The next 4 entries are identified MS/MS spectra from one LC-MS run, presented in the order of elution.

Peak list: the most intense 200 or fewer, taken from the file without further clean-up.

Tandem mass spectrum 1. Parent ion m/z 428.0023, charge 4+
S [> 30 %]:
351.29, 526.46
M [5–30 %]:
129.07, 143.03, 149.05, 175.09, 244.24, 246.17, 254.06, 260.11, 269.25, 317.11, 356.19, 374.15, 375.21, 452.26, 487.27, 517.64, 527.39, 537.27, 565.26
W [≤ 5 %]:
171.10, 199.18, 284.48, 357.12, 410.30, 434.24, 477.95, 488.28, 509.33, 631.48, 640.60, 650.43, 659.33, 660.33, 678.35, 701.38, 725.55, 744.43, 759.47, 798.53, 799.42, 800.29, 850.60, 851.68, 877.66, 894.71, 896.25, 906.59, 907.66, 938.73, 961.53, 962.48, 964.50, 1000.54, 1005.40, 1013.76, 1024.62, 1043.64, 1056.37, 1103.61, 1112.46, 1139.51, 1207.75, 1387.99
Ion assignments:
y1 175.09
y2 246.17
y3 374.15
y4 487.27
y4++ 244.24
y7 798.53
y9++ 526.46
y11++ 640.60
b2 260.11
b3 317.11
y3-H2O 356.19
y9+++ or y6++ 351.29
y3 isotope 375.21
y4 isotope 488.28
y7 isotope 799.42
Peptide call: MQGILDPRPTIIKAR (very high)
Monoisotopic mass: 1707.9818 Da; Error: -1.0 ppm; Measured neutral mass: 1707.980 Da

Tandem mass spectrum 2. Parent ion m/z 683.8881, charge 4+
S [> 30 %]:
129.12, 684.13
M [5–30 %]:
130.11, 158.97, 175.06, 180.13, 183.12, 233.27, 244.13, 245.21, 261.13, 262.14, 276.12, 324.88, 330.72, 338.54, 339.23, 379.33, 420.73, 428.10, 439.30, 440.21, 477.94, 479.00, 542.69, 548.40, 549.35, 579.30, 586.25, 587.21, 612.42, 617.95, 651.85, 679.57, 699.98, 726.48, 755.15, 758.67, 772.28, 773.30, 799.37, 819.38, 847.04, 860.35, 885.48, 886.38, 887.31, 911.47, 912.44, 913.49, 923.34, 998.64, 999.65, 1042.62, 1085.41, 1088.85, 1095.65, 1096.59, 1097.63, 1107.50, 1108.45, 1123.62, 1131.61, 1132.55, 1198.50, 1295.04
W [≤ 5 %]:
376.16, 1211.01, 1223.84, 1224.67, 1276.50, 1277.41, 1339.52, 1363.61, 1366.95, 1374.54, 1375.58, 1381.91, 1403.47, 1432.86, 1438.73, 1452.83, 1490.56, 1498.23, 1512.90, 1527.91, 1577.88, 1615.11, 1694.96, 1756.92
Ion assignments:
y7++ 379.33
y9 885.48
y10 998.64
y11 1095.65
y11++ 548.40
y12 1223.84
y12++ 612.42
y17++ 847.04
y18++ 911.47
b7 799.37
b8 912.44
b13 1381.91
b15++ 819.38
b16+++ 579.30
b21++ 1088.85
b22+++ 758.67
b13-H2O 1363.61
a1 or y1-H2O 129.12
y22+++ or b14++ 755.15
p-H2O++++ 679.57
b8 isotope 913.49
y10 isotope 999.65
y11 isotope 1096.59
y12 isotope 1224.67
Peptide call: RIEAEEAIKGLNGQKPLGAAEPITVK (very high)
Monoisotopic mass: 2731.5232 Da; Error: +0.0 ppm; Measured neutral mass: 2731.523 Da

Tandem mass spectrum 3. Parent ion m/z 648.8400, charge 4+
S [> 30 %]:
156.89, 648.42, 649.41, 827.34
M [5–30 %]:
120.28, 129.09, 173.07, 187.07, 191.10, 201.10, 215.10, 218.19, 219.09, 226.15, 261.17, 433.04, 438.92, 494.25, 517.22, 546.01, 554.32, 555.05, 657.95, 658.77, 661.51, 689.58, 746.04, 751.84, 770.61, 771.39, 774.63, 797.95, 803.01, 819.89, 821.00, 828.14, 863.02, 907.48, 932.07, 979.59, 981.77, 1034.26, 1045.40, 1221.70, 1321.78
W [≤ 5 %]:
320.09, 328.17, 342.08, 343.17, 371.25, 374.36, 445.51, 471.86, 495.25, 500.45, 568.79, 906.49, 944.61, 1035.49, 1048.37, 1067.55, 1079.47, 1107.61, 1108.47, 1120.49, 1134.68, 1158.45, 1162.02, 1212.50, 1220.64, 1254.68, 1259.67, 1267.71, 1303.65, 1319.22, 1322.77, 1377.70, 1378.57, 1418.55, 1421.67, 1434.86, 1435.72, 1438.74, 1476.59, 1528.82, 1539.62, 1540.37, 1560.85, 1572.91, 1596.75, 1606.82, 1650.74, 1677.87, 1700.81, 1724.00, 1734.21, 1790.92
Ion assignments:
y2 218.19
y4 494.25
y8 979.59
y9 1107.61
y9++ 554.32
y11 1321.78
y11++ 661.51
y12 1434.86
y14++ 803.01
y22+++ 827.34
b2 201.10
b10 1045.40
b11 1158.45
y1-H2O 129.09
b12-NH3 1254.68
a2 173.07
y13++ or y20+++ 774.63
Imm-F 120.28
y11 isotope 1322.77
y12 isotope 1435.72
Peptide call: ISADKDTQEGIITIQKELDFEAK (very high)
Monoisotopic mass: 2591.3330 Da; Error: -0.8 ppm; Measured neutral mass: 2591.331 Da

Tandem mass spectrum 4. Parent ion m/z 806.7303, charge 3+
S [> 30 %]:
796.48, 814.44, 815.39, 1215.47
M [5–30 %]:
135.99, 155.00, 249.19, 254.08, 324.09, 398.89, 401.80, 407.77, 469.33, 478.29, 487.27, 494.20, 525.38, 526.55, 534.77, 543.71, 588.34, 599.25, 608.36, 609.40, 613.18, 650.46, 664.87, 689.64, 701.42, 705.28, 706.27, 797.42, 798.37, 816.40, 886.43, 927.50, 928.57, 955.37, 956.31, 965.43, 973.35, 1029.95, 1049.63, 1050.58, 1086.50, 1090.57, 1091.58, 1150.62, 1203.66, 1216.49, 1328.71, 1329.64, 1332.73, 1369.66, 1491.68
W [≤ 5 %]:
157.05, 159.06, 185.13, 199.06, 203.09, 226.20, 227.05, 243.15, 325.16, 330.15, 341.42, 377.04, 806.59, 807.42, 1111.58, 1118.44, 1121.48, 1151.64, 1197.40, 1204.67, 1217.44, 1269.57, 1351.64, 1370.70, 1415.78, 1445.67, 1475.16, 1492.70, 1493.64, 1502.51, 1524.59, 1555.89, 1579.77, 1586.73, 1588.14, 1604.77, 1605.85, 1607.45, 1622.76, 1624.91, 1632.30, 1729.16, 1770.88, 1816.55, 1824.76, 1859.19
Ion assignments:
y5 588.34
y7 814.44
y7++ 407.77
y8 927.50
y9 1090.57
y10 1203.66
y11 1332.73
b6 613.18
b9 886.43
b10 973.35
b10++ 487.27
b11 1086.50
b11++ 543.71
b12 1215.47
b12++ 608.36
b13 1328.71
b13++ 664.87
b14 1491.68
b15 1604.77
y7-H2O 796.48
b10-H2O 955.37
b10-H2O++ 478.29
b11-H2O++ 534.77
b12-H2O++ 599.25
Imm-Y 135.99
y7 isotope 815.39
y8 isotope 928.57
b10-H2O isotope 956.31
y9 isotope 1091.58
y10 isotope 1204.67
b12 isotope 1216.49
b13 isotope 1329.64
b14 isotope 1492.70
b15 isotope 1605.85
Peptide call: HSSATESADSIEIYIPEAQTRL (high)
Monoisotopic mass: 2417.1710 Da; Error: -0.8 ppm; Measured neutral mass: 2417.169 Da

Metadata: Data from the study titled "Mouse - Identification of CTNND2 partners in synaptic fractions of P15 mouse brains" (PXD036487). Origin (species): Mus musculus. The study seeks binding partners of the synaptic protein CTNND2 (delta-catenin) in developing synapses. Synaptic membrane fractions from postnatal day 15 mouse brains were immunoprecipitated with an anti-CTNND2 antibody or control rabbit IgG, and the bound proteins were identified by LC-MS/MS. The sample: strain: Swiss; material: brain synaptic membrane fraction; time: postnatal day 15. Digestion protease: trypsin. Instrument: Orbitrap Fusion; fragmentation: HCD. Fragment m/z values are accurate only to about 0.5.